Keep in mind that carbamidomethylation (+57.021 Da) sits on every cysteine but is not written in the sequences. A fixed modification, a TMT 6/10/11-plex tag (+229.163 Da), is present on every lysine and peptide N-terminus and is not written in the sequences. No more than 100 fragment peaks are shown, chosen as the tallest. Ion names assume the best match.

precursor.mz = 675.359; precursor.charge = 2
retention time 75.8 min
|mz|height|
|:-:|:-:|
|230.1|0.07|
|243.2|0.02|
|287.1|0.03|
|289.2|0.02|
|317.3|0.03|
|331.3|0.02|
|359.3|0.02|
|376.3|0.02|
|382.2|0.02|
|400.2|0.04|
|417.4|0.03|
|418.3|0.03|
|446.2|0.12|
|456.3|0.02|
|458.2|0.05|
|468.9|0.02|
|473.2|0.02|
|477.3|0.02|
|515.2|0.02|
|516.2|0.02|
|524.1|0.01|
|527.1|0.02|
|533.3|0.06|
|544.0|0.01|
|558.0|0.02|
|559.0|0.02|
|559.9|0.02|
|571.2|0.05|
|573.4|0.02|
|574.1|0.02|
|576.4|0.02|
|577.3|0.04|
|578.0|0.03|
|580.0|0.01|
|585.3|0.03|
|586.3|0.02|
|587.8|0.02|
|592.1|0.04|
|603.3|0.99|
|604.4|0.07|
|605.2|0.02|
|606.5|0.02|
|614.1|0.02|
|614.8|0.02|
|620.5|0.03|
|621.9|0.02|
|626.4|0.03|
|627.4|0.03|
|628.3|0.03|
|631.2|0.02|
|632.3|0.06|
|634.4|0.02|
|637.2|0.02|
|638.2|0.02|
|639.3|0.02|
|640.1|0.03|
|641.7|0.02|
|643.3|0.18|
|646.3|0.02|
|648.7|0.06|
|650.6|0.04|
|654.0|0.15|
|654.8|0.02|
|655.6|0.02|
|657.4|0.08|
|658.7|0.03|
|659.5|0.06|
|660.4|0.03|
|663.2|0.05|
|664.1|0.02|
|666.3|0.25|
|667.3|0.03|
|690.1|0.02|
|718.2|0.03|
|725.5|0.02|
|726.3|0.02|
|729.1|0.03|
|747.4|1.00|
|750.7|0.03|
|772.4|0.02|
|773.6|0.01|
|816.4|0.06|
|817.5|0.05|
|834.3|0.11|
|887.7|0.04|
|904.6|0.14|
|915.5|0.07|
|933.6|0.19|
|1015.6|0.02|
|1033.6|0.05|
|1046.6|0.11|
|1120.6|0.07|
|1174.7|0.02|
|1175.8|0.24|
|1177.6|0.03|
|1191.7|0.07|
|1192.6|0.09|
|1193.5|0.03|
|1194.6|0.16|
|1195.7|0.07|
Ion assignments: y2-NH3 (287.1), b1 (317.3), y3 (417.4), b2 (446.2), b3 (533.3), y5 (603.3), b4 (632.3), p-H2O²⁺ (666.3), b5 (747.4), b6-H2O (816.4), b6 (834.3), y8 (904.6), b7-H2O (915.5), b7 (933.6), y9-H2O (1015.6), y9 (1033.6), b8 (1046.6), b9 (1175.8)
Best candidate: SESVDSVLER [0.99]
Calculated monoisotopic mass: 1348.7037 Da; Bond coverage: 9 of 9; Organism: Paratrimastix pyriformis; Precursor neutral mass: 1348.703 Da; Peptide ends: one end was not made by the enzyme; Residues whose order the peaks leave open: none

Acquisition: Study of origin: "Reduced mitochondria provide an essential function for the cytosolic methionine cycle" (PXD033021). The analysed material came from Paratrimastix pyriformis. Recorded for this sample: material: cells; tmt channels: differential centrifugation subcellular fractions (LOPIT). Peptides were generated by digestion with trypsin. The instrument in this experiment was Orbitrap Fusion; ions were fragmented by CID. Expect fragment mass errors of up to 0.5 m/z.